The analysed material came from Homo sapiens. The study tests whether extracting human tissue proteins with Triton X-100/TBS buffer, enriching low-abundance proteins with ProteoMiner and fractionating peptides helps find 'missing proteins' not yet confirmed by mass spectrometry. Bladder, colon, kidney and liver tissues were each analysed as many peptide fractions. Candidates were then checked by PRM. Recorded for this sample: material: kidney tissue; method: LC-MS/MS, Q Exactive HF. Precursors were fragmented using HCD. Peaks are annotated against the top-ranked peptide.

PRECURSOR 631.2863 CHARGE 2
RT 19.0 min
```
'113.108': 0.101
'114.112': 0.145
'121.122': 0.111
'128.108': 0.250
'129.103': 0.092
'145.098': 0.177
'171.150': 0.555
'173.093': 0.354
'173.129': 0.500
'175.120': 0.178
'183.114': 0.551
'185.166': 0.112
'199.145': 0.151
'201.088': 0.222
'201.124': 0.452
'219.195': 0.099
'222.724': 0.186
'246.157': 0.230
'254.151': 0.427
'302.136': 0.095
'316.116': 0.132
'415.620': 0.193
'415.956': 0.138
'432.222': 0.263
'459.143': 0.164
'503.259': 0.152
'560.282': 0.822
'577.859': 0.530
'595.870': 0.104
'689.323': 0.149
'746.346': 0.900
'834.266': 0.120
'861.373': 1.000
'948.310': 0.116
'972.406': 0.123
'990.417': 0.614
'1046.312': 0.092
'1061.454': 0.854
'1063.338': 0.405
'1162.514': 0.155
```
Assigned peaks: {"y1": 175.120, "y2": 246.157, "y4": 432.222, "y5": 503.259, "y6": 560.282, "y7": 689.323, "y8": 746.346, "y9": 861.373, "y10": 990.417, "y11": 1061.454, "b2": 201.124, "y10-H2O": 972.406, "b2-H2O": 183.114, "b3-H2O": 254.151, "a2": 173.129, "internal TA-CO": 145.098, "internal TA": 173.093, "internal AE": 201.088, "internal TAE": 302.136, "internal AED": 316.116}
Leading candidate: VTAEDGEGAGEAR [99%]
Modified residues: none
Precursor error: -0.1 ppm
Bond coverage: 10 of 12
Protein: Striatin-3 (STRN3, Q13033)
Location: 309-321
Species: Homo sapiens
Neutral mass: 1260.558 Da
Order not fixed by the main ion series: V1-T2, G10-E11